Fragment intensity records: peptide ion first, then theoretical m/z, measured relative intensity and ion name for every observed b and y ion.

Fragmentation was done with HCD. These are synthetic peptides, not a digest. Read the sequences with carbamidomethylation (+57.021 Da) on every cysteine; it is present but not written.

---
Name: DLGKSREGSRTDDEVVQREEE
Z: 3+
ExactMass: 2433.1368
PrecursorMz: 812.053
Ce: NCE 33
mz: [148.060, 229.118, 277.103, 286.140, 406.146, 501.267, 543.786, 562.247, 594.310, 651.823, 657.368, 690.305, 709.337, 752.847, 773.858, 786.410, 789.374, 796.363, 823.392, 824.874, 872.927, 888.442, 936.956, 1017.485, 1132.512, 1247.539, 1348.586]
ab: [7, 8, 1, 2, 1, 2, 10, 8, 19, 94, 3, 13, 100, 3, 28, 10, 23, 3, 22, 25, 20, 26, 12, 55, 31, 4, 6]
annotation: ["y1+", "b2+", "y2+", "b3+", "y3+", "b5+", "b10++", "y4+", "b11++", "b12++", "b6+", "y5+", "b13++", "y12++", "b14++", "b7+", "y6+", "y13++", "b15++", "y14++", "b16++", "y7+", "b17++", "y8+", "y9+", "y10+", "y11+"]

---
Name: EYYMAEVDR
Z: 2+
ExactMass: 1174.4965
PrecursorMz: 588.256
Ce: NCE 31
mz: [175.119, 290.146, 293.113, 389.214, 456.177, 518.257, 589.294, 720.334, 883.398]
ab: [16, 4, 18, 12, 3, 22, 100, 45, 40]
annotation: ["y1+", "y2+", "b2+", "y3+", "b3+", "y4+", "y5+", "y6+", "y7+"]

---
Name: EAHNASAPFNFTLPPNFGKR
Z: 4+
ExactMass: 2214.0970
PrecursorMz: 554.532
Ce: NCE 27
mz: [175.119, 262.117, 338.146, 341.151, 359.703, 389.678, 392.889, 408.230, 452.189, 463.212, 464.772, 512.277, 515.296, 520.233, 523.226, 535.956, 588.830, 593.767, 610.258, 621.347, 645.851, 681.295, 718.399, 719.385, 767.912, 815.452, 925.416, 928.536, 1029.584, 1039.459]
ab: [2, 5, 2, 3, 3, 12, 3, 100, 2, 3, 15, 15, 17, 4, 5, 3, 15, 4, 7, 2, 14, 39, 17, 10, 5, 36, 7, 3, 3, 5]
annotation: ["y1+", "b5++", "b3+", "b7++", "y6++", "b8++", "y10+++", "y7++", "b4+", "b9++", "y8++", "y13+++", "y9++", "b10++", "b5+", "y14+++", "y10++", "b11++", "b6+", "y5+", "y11++", "b7+", "y6+", "y12++", "y13++", "y7+", "b9+", "y8+", "y9+", "b10+"]

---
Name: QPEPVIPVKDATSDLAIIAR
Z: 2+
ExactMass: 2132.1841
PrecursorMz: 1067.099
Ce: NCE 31
mz: [175.119, 226.119, 246.156, 355.161, 359.240, 543.361, 637.359, 656.445, 664.366, 735.420, 771.472, 791.962, 890.022, 954.544, 1030.589, 1145.616, 1273.711, 1469.832, 1582.916]
ab: [8, 4, 2, 12, 2, 3, 9, 22, 15, 34, 2, 10, 32, 9, 18, 20, 10, 100, 8]
annotation: ["y1+", "b2+", "y2+", "b3+", "y3+", "y5+", "y12++", "y6+", "b6+", "y14++", "y7+", "y15++", "y17++", "y18++", "y10+", "y11+", "y12+", "y14+", "y15+"]

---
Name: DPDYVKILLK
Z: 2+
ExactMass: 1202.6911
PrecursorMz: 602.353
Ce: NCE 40
mz: [147.113, 213.087, 260.197, 328.114, 373.281, 486.365, 491.177, 544.839, 590.246, 614.460, 713.528, 831.425, 876.592, 944.509, 991.619]
ab: [100, 83, 37, 54, 18, 15, 18, 15, 12, 11, 14, 8, 8, 8, 8]
annotation: ["y1+", "b2+", "y2+", "b3+", "y3+", "y4+", "b4+", "y9++", "b5+", "y5+", "y6+", "b7+", "y7+", "b8+", "y8+"]

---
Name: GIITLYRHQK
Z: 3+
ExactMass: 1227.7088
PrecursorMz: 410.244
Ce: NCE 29
mz: [147.113, 171.113, 275.171, 366.201, 412.230, 422.743, 473.267, 529.809, 568.331, 731.395, 844.479, 945.526]
ab: [18, 19, 5, 7, 7, 25, 100, 96, 11, 34, 37, 28]
annotation: ["y1+", "b2+", "y2+", "y5++", "y3+", "y6++", "y7++", "y8++", "y4+", "y5+", "y6+", "y7+"]

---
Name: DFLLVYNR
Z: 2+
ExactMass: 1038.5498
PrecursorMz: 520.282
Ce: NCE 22
mz: [175.119, 263.103, 289.162, 332.692, 376.187, 389.235, 452.225, 462.769, 489.271, 551.294, 588.339, 664.378, 751.403, 777.462, 865.445]
ab: [2, 78, 6, 2, 75, 15, 58, 1, 30, 96, 10, 100, 1, 46, 1]
annotation: ["y1+", "b2+", "y2+", "y5++", "b3+", "y6++", "y3+", "y7++", "b4+", "y4+", "b5+", "y5+", "b6+", "y6+", "b7+"]

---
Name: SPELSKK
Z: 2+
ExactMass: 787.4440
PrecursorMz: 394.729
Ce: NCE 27
mz: [147.113, 185.092, 314.135, 351.213, 362.240, 427.219, 475.324, 514.251, 604.366, 701.419]
ab: [40, 19, 8, 100, 9, 6, 27, 8, 40, 6]
annotation: ["y1+", "b2+", "b3+", "y6++", "y3+", "b4+", "y4+", "b5+", "y5+", "y6+"]

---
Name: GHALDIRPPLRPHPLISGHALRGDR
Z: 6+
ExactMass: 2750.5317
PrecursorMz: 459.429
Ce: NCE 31
mz: [175.119, 195.088, 266.125, 275.488, 294.495, 323.506, 344.198, 347.167, 361.200, 379.209, 382.214, 412.728, 431.246, 441.239, 487.613, 494.236, 519.964, 541.297, 557.658, 597.839, 646.365, 663.713, 730.915]
ab: [28, 53, 24, 10, 2, 7, 19, 4, 3, 5, 5, 9, 28, 29, 37, 50, 3, 100, 11, 24, 5, 5, 5]
annotation: ["y1+", "b2+", "b3+", "y7+++", "y8+++", "y9+++", "y6++", "y3+", "y10+++", "b4+", "b7++", "y7++", "y12+++", "y8++", "b13+++", "b5+", "b14+++", "y10++", "b15+++", "y11++", "y12++", "y18+++", "b13++"]